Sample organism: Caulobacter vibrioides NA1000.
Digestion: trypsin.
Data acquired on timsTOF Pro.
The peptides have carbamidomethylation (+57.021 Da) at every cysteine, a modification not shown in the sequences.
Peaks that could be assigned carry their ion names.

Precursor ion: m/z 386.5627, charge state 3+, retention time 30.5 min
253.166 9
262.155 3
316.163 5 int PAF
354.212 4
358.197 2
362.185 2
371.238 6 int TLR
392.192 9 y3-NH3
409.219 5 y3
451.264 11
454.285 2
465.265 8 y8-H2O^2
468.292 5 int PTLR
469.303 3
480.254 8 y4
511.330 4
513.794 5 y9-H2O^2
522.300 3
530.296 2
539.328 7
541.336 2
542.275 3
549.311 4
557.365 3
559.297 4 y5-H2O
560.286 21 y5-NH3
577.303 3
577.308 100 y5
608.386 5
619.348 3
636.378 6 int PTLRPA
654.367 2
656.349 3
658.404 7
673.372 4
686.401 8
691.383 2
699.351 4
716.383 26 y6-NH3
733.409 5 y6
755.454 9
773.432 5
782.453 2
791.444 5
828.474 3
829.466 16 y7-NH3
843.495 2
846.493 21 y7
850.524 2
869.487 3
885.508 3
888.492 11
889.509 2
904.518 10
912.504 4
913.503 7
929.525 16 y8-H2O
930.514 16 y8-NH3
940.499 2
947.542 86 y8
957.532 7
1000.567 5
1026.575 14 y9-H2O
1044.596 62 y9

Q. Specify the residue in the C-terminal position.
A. R = arginine.

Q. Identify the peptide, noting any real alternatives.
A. IPTLRPAFSR
Confidence in the match: 0.99
Lower-ranked matches: none